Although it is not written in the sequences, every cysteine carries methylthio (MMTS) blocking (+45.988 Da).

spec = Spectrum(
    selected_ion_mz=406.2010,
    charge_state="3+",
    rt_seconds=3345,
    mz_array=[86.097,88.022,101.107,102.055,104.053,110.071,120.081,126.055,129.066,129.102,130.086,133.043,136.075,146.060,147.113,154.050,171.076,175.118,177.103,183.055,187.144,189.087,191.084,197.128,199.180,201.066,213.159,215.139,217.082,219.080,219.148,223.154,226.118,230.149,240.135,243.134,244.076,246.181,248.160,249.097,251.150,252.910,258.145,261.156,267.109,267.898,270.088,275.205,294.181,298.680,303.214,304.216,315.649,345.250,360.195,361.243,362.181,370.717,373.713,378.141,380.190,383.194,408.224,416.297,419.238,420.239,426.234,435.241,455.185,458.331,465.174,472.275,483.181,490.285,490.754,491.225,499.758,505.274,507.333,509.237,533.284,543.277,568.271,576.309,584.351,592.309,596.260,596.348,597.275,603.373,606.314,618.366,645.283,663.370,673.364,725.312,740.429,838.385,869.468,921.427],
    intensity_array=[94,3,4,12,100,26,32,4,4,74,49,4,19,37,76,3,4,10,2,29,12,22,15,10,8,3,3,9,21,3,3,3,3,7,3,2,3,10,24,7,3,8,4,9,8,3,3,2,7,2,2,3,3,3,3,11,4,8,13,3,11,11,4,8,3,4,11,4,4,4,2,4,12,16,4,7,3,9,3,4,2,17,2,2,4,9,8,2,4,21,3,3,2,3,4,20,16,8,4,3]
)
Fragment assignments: immonium L/I 86.097, immonium K 101.107, immonium E 102.055, immonium M 104.053, immonium H 110.071, y1-H2O 129.102, y1-NH3 130.086, y1 147.113, internal-LT-CO 187.144, internal-SE-CO 189.087, a2 191.084, internal-LT-H2O 197.128, b2-H2O 201.066, internal-LT 215.139, internal-SE 217.082, b2 219.080, internal-HL-CO 223.154, y2-H2O 230.149, internal-LE 243.134, y2 248.160, internal-EH-H2O 249.097, internal-HL 251.150, internal-EH 267.109, y3 361.243, internal-EHL-H2O 362.181, y6 2+ 370.717, internal-EHL 380.190, y7-H2O 2+ 426.234, y7 2+ 435.241, y4-H2O 472.275, internal-SEEH 483.181, y4 490.285, y8-H2O 2+ 490.754, y8 2+ 499.758, internal-EEHL 509.237, y9 2+ 543.277, y5 603.373, y6 740.429, y7 869.468
What it could be: {"MSEEHLELTK": 0.99}
Mods: none | Chemical formula: C51H85N13O19S | Calculated mass: 1215.5805 Da | From protein: IML2-like protein YKR018C (YKR018C, P36114) | Residues: 587-596 | Measured neutral mass: 1215.581 Da | Residues whose order the peaks leave open: none

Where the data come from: Sample origin: Saccharomyces cerevisiae. Experimental condition: material: whole cell lysate, affinity pulldown eluate; medium: YPD; time: mid-exponential phase. Digest: trypsin. Measured on Q Exactive.